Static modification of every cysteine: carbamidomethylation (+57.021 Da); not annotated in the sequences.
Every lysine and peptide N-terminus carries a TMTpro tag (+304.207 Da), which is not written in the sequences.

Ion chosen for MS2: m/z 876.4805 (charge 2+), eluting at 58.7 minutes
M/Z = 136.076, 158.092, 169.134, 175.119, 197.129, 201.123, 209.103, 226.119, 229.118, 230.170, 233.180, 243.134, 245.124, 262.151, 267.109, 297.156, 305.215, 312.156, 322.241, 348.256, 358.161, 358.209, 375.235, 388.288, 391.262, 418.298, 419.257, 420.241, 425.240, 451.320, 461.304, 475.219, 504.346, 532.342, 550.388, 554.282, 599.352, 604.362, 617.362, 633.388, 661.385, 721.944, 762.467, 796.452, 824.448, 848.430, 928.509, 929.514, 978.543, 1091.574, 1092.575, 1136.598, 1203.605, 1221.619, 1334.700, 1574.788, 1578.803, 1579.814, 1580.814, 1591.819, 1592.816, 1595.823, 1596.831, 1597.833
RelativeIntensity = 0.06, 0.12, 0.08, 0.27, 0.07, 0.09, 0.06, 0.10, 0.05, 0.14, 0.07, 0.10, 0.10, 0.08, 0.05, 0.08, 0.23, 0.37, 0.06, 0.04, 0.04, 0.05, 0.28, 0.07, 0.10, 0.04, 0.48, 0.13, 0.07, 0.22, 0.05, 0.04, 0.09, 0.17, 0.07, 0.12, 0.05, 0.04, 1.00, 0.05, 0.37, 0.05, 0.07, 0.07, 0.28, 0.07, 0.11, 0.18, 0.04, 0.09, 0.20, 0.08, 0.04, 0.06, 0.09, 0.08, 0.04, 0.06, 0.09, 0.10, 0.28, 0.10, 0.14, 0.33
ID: NIEYPVDLEISR - firm
Chemical formula: C72[13C]7H127N17[15N]2O25
Error: +2.2 ppm
Share of listed intensity explained: 61%
Source protein: Ubiquitin carboxyl-terminal hydrolase 10 (Usp10, Q3KR59)
Species: Rattus norvegicus
Measured neutral mass: 1750.946 Da
Labelled peaks:
- y1, 175.119
- y2, 262.151
- y3, 375.235
- y5, 617.362
- y8, 928.509
- y9, 1091.574
- b1, 419.257
- b2, 532.342
- b3, 661.385
- b4, 824.448
- y1-NH3, 158.092
- y2-NH3, 245.124
- y3-NH3, 358.209
- y5-H2O, 599.352
- a1, 391.262
- a2, 504.346
- a3, 633.388
- a4, 796.452
- int. PV-CO, 169.134
- int. PV, 197.129
- int. IS, 201.123
- int. DL, 229.118
- int. IE, 243.134
- int. PVD, 312.156
- int. DLE, 358.161
- int. PVDL, 425.240
- int. YPVD, 475.219
- int. PVDLE, 554.282
- Imm-Y, 136.076
- whole tag, 305.215

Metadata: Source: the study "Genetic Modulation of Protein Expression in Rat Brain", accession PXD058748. The sample was taken from Rattus norvegicus. Conditions of this sample: material: whole brain. The enzyme used for digestion was trypsin. The mass spectrometer used was Orbitrap Fusion, with HCD as the fragmentation method.